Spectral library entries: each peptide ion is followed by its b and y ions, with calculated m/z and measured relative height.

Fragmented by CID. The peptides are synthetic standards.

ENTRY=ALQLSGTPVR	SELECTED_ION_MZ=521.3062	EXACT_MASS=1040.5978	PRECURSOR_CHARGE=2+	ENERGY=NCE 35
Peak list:
• 175.119;4 y1
• 185.128;7 b2
• 313.187;45 b3
• 371.240;57 y3
• 426.271;39 b4
• 429.246;71 y8(2+)
• 472.288;23 y4
• 485.788;7 y9(2+)
• 529.309;100 y5
• 570.325;12 b6
• 616.341;82 y6
• 671.372;34 b7
• 729.425;62 y7
• 857.484;16 y8
• 867.493;5 b9

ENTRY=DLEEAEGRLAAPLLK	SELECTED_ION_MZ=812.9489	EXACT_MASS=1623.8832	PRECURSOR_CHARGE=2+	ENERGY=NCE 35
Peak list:
• 260.197;7 y2
• 358.161;1 b3
• 373.281;2 y3
• 441.300;2 y8(2+)
• 450.707;1 b8(2+)
• 469.811;4 y9(2+)
• 470.334;40 y4
• 487.203;2 b4
• 507.249;1 b9(2+)
• 534.332;1 y10(2+)
• 541.371;13 y5
• 542.767;5 b10(2+)
• 558.241;2 b5
• 569.851;9 y11(2+)
• 578.286;6 b11(2+)
• 612.408;10 y6
• 626.812;8 b12(2+)
• 634.372;15 y12(2+)
• 683.354;5 b13(2+)
• 687.283;2 b6
• 698.893;10 y13(2+)
• 725.492;5 y7
• 739.896;7 b14(2+)
• 755.435;43 y14(2+)
• 881.593;2 y8
• 900.406;7 b8
• 938.615;15 y9
• 1013.490;7 b9
• 1067.657;9 y10
• 1084.527;32 b10
• 1138.694;11 y11
• 1155.564;100 b11
• 1252.617;2 b12
• 1267.737;4 y12
• 1365.701;26 b13
• 1396.779;1 y13
• 1478.785;28 b14

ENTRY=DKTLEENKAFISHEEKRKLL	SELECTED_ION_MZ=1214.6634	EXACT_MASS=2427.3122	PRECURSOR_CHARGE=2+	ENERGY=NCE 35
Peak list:
• 529.382;4 y4
• 587.304;2 b5
• 657.477;16 y5
• 716.346;4 b6
• 786.520;12 y6
• 830.389;3 b7
• 856.994;2 y14(2+)
• 915.562;8 y7
• 921.515;6 y15(2+)
• 958.484;7 b8
• 986.037;5 y16(2+)
• 1028.526;4 b17(2+)
• 1029.521;6 b9
• 1042.579;8 y17(2+)
• 1052.621;13 y8
• 1093.102;26 y18(2+)
• 1139.653;57 y9
• 1149.116;35 b19(2+)
• 1157.150;100 y19(2+)
• 1176.589;9 b10

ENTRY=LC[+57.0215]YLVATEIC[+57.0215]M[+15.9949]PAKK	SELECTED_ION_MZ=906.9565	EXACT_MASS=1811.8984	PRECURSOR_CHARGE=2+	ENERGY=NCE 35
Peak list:
• 274.122;4 b2
• 275.208;4 y2
• 346.245;8 y3
• 437.185;27 b3
• 443.298;17 y4
• 550.269;13 b4
• 582.791;6 y10(2+)
• 590.333;8 y5
• 632.325;6 y11(2+)
• 649.338;15 b5
• 688.867;6 y12(2+)
• 720.375;12 b6
• 750.364;27 y6
• 770.399;17 y13(2+)
• 821.423;8 b7
• 833.904;10 b14(2+)
• 850.414;15 y14(2+)
• 863.448;56 y7
• 950.465;8 b8
• 992.490;27 y8
• 1063.549;10 b9
• 1093.538;58 y9
• 1164.575;100 y10
• 1223.580;6 b10
• 1263.644;37 y11
• 1370.615;6 b11
• 1376.728;10 y12
• 1538.705;4 b13
• 1539.791;10 y13
• 1666.800;6 b14

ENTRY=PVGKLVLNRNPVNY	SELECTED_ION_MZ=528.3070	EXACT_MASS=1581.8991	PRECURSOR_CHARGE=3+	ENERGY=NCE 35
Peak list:
• 182.081;5 y1
• 197.128;3 b2
• 254.150;1 b3
• 296.124;15 y2
• 297.702;3 b6(2+)
• 354.244;2 b7(2+)
• 381.698;10 y6(2+)
• 382.245;3 b4
• 395.193;1 y3
• 411.266;3 b8(2+)
• 438.720;2 y7(2+)
• 489.316;4 b9(2+)
• 492.245;17 y4
• 495.329;5 b5
• 544.796;1 y9(2+)
• 546.338;15 b10(2+)
• 594.397;6 b6
• 601.338;3 y10(2+)
• 606.288;3 y5
• 644.398;58 b12(2+)
• 665.385;2 y11(2+)
• 693.896;20 y12(2+)
• 701.420;100 b13(2+)
• 707.481;2 b7
• 743.430;8 y13(2+)
• 762.389;1 y6
• 876.432;1 y7
• 1091.668;1 b10

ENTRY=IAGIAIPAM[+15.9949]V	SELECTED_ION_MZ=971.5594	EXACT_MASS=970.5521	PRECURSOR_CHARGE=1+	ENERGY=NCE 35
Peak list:
• 336.159;1 y3
• 426.271;7 b5
• 433.212;100 y4
• 539.355;16 b6
• 546.296;9 y5
• 617.333;4 y6
• 707.445;3 b8
• 730.417;1 y7
• 787.438;5 y8
• 854.480;24 b9
• 858.475;2 y9

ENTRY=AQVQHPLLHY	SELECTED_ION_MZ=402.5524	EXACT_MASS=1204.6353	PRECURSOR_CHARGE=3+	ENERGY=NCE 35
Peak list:
• 182.081;2 y1
• 200.103;18 b2
• 299.171;4 b3
• 321.684;12 y5(2+)
• 390.214;6 y6(2+)
• 454.243;11 y7(2+)
• 503.777;100 y8(2+)
• 512.788;4 b9(2+)
• 564.289;2 b5
• 567.806;5 y9(2+)
• 642.361;4 y5
• 779.420;3 y6

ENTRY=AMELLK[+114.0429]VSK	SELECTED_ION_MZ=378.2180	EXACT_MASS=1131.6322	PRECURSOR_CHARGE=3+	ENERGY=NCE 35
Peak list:
• 147.113;6 y1
• 203.085;29 b2
• 234.145;23 y2
• 288.179;27 y4(2+)
• 332.127;8 b3
• 333.213;40 y3
• 344.721;26 y5(2+)
• 400.720;8 b6(2+)
• 401.263;26 y6(2+)
• 445.212;13 b4
• 450.255;1 b7(2+)
• 465.785;100 y7(2+)
• 493.771;1 b8(2+)
• 531.305;30 y8(2+)
• 558.296;12 b5
• 575.351;13 y4
• 688.435;6 y5
• 800.433;2 b6
• 801.519;1 y6

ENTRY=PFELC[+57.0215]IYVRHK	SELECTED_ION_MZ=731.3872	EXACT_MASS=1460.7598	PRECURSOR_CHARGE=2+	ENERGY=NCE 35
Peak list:
• 245.128;23 b2
• 284.172;11 y2
• 351.706;1 y5(2+)
• 374.171;58 b3
• 408.248;2 y6(2+)
• 440.273;45 y3
• 487.255;38 b4
• 488.263;17 y7(2+)
• 539.341;35 y4
• 544.805;16 y8(2+)
• 589.805;26 b9(2+)
• 609.327;47 y9(2+)
• 647.286;27 b5
• 658.334;62 b10(2+)
• 682.861;28 y10(2+)
• 702.405;100 y5
• 760.370;17 b6
• 815.489;45 y6
• 923.433;25 b7
• 975.519;86 y7
• 1022.502;24 b8
• 1088.603;41 y8
• 1178.603;57 b9
• 1217.646;20 y9
• 1315.662;29 b10
• 1364.714;4 y10